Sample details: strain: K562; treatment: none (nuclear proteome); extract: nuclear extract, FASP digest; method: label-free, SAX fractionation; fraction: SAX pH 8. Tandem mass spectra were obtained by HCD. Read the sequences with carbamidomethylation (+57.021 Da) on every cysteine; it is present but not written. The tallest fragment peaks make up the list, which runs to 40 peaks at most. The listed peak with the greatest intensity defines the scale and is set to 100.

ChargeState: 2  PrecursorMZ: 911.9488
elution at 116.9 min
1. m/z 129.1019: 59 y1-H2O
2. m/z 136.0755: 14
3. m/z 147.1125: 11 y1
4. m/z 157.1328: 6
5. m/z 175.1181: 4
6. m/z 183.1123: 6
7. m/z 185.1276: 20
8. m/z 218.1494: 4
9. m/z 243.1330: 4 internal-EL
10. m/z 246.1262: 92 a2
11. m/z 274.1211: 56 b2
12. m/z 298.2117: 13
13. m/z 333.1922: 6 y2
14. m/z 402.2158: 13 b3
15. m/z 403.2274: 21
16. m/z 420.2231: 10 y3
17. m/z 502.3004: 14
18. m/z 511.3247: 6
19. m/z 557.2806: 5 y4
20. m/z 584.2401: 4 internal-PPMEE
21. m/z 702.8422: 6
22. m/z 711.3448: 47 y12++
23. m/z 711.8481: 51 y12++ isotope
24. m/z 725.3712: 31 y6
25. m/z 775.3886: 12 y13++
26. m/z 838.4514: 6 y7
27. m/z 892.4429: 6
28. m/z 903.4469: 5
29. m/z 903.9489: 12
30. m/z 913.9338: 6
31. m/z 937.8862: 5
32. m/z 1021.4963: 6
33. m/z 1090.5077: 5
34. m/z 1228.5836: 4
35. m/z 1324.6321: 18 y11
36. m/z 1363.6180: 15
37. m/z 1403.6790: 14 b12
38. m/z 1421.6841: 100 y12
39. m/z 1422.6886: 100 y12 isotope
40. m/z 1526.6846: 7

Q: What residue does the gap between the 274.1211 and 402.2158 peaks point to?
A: The observed gap, 128.0947, agrees with the residue mass of lysine (K), 128.0950.

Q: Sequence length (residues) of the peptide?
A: 15 residues long.

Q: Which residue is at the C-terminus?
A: Lysine [K].

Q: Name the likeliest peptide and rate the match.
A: CLKPPMEELPAHSWK - high

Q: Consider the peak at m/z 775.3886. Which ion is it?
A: m/z 775.3886: y13++, the last 13 residues (KPPMEELPAHSWK), charge 2+.

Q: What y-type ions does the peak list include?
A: y1, y2, y3, y4, y6, y7, y11, y12 and y13.